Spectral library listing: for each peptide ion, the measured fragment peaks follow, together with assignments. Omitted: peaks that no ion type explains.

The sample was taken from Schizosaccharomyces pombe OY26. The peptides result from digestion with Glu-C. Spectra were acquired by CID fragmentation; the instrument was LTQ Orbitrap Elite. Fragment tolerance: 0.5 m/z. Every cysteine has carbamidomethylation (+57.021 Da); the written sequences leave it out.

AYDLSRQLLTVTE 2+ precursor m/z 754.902
249.03(32) y2
348.30(15) y3
350.29(4) b3
431.35(13) y4-H2O
449.38(20) y4
562.35(17) y5
581.28(18) b10^2+
630.95(8) b11^2+
657.48(4) y6-H2O
681.48(80) b12^2+
834.57(16) b7
947.54(57) b8
948.57(12) b8 isotope
1046.55(5) y9
1060.59(98) b9
1061.55(27) b9 isotope
1143.74(13) b10-H2O
1161.65(50) b10
1162.61(13) b10 isotope
1260.73(100) b11
1261.75(27) b11 isotope
Confidence: secure, 99%

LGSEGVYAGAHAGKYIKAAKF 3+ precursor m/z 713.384
436.21(5) y4
525.30(5) b6-H2O
564.34(3) y5
650.86(14) y19-H2O^3+
652.82(11) y12^2+
656.82(12) y19^3+
658.69(9) b20^3+
681.35(12) y13^2+
717.15(11) y14^2+
798.73(100) y15^2+
876.95(85) y17^2+
941.22(15) y18^2+
984.96(22) y19^2+
1013.51(37) y20^2+
1025.58(3) y9
Confidence: secure, 99%

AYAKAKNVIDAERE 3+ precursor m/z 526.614
207.05(30) a2
235.05(14) b2
304.16(7) y2
306.16(3) b3
433.24(7) y3
480.68(11) b9^2+
504.21(5) y4
572.84(11) y10^2+
619.32(100) y5
620.29(29) y5 isotope
633.39(4) b6
637.16(25) y11^2+
672.61(91) y12^2+
732.36(38) y6
733.37(11) y6 isotope
753.91(5) y13^2+
831.46(6) y7
846.53(5) b8
Confidence: secure, 99%

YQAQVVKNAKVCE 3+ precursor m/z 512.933
275.00(3) b2-NH3
292.08(7) b2
308.03(2) y2
424.77(3) y7^2+
587.98(4) y10^2+
590.23(2) b5
615.35(3) b11^2+
623.56(100) y11^2+
687.51(12) y12^2+
720.28(5) y6
721.33(2) y6 isotope
Confidence: secure, 99%

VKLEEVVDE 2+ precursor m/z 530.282
228.25(11) b2
245.05(14) y2-H2O
263.06(59) y2
344.18(3) y3-H2O
362.18(16) y3
443.20(3) y4-H2O
452.30(6) b4-H2O
456.96(9) b8^2+
461.24(12) y4
470.34(19) b4
471.45(5) b4 isotope
572.24(3) y5-H2O
590.30(14) y5
591.41(3) y5 isotope
599.36(18) b5
698.43(44) b6
699.56(11) b6 isotope
779.49(9) b7-H2O
780.68(3) b7-H2O isotope
797.51(100) b7
798.51(31) b7 isotope
832.43(9) y7
833.55(4) y7 isotope
912.50(31) b8
Confidence: secure, 99%